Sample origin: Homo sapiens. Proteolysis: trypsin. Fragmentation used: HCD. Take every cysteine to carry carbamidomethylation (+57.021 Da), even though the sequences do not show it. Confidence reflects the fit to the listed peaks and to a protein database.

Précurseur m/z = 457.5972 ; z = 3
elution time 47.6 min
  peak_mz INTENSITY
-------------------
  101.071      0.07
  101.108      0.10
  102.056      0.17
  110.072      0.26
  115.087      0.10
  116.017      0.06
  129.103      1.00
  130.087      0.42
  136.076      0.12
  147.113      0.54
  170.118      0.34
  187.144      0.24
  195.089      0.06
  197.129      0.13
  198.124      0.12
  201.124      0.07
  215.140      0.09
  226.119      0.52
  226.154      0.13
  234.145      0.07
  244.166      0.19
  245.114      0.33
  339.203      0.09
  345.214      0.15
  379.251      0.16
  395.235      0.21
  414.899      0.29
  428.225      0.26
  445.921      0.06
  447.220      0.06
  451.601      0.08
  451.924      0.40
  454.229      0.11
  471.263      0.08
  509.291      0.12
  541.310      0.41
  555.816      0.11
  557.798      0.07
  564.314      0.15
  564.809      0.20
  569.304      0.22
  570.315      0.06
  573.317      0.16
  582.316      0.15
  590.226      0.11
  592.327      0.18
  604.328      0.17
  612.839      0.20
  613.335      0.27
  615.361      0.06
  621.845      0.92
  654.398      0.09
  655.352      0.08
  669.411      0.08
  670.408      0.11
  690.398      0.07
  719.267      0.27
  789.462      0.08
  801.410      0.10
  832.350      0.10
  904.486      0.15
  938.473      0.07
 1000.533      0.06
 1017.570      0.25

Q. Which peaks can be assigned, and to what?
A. 147.113 y1 +K | 690.398 y6 | 789.462 y7 +V | 395.235 y7(2+) | 904.486 y8 +D | 1017.570 y9 +L | 509.291 y9(2+) | 573.317 y10(2+) +Q | 621.845 y11(2+) +P | 414.899 y11(3+) | 226.154 b2 +KP | 582.316 b5 +QLD | 555.816 b10(2+) | 612.839 b11(2+) +N | 129.103 y1-18 | 130.087 y1-17 | 1000.533 y9-17 | 564.809 y10-17(2+) | 613.335 y11-17(2+) | 564.314 b5-18 | 604.328 b11-17(2+) | 101.108 a1 | 451.601 p-18(3+) | 451.924 p-17(3+) | 198.124 int(PQ-28) | 201.124 int(VT) | 226.119 int(PQ) | 339.203 int(PQL) | 454.229 int(PQLD) | 101.071 immonium Q

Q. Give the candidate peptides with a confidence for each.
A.
  KPQLDVTRATNK, 0.99
Probably mixed in: KGDECELLGHSK (3+, m/z 458.22): 234.145 y2 | 428.225 y4 | 541.310 y5 | 590.226 b5 | 654.398 y6 | 719.267 b6 | 832.350 b7